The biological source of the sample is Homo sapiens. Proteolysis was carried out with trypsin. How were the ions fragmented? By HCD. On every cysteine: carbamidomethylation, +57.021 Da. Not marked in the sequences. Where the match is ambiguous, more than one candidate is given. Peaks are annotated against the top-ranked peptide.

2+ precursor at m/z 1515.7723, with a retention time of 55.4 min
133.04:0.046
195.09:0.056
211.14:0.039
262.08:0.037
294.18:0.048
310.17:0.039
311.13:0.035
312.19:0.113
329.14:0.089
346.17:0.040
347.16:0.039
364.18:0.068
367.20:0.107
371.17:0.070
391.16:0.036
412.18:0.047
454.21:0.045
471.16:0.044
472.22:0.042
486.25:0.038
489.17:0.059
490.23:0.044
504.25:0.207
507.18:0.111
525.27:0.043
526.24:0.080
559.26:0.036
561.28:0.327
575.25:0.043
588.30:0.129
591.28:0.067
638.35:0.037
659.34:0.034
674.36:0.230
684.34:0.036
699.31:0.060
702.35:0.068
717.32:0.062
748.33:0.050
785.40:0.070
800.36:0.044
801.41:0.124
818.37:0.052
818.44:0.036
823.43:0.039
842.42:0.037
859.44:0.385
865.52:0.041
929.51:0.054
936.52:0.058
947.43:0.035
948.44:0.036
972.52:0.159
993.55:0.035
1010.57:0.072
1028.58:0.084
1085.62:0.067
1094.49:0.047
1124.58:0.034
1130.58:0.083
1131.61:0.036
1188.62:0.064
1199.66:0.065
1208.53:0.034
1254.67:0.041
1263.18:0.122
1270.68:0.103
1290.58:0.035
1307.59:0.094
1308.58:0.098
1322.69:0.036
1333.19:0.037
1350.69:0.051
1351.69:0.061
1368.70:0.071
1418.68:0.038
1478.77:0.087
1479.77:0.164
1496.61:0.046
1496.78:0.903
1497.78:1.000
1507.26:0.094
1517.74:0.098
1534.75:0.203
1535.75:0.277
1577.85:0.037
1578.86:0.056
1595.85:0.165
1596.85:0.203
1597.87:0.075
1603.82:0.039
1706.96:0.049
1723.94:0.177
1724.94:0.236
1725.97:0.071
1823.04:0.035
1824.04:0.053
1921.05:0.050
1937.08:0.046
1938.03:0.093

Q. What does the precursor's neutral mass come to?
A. Taking the proton mass 1.00728 off the m/z and then multiplying by 2 gives 3029.530 Da.

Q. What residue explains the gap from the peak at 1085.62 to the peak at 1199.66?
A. The observed gap, 114.04, agrees with the residue mass of asparagine (N), 114.04.

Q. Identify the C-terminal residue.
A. Residue: lysine (K).

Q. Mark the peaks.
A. {"y14 M+1": 1497.78, "y14": 1496.78, "y8": 859.44, "y5": 561.28, "b14 M+1": 1535.75, "y16 M+1": 1724.94, "y6": 674.36, "y4": 504.25, "y15 M+1": 1596.85, "b14": 1534.75, "y16": 1723.94, "y15": 1595.85, "y9": 972.52, "internal PLTFE": 588.30, "internal PLT": 312.19, "b5": 507.18, "y3": 367.20, "y12": 1270.68, "b14-NH3": 1517.74, "b12 M+1": 1308.58, "b12": 1307.59, "parent-NH3++": 1507.26, "b4-H2O": 329.14, "y14-H2O": 1478.77, "internal CPL": 371.17, "internal PLTFEN": 702.35, "y10": 1085.62, "y11": 1199.66, "b7": 717.32, "b7-H2O": 699.31, "b5-H2O": 489.17, "internal GH": 195.09, "y15-H2O M+1": 1578.86, "b8": 818.37, "internal PLT-H2O": 294.18, "internal PEAN": 412.18, "Imm-C(cam)": 133.04, "internal FENV": 490.23, "b8-H2O": 800.36, "internal PEANI": 525.27, "internal TCPL": 472.22, "internal PL": 211.14, "b4": 347.16, "y2": 310.17, "y4-H2O": 486.25, "internal TC": 262.08, "internal PEANIL": 638.35, "y15-H2O": 1577.85, "internal FEN": 391.16, "b9-H2O M+1": 948.44, "b9-H2O": 947.43, "b11": 1208.53}

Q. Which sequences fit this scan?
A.
1. ASSTCPLTFENVKVPEANILGQIGHGYK (prob. 0.99)

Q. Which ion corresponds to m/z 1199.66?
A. The ion observed at m/z 1199.66 is y11. It represents the last 11 residues (NILGQIGHGYK), charge 1+.

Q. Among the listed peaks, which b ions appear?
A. b4, b5, b7, b8, b11, b12 and b14.

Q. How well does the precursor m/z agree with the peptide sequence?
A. Error in ppm: +0.7 (calculated m/z 1515.7713).

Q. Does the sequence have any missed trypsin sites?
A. It contains 1, located after K13.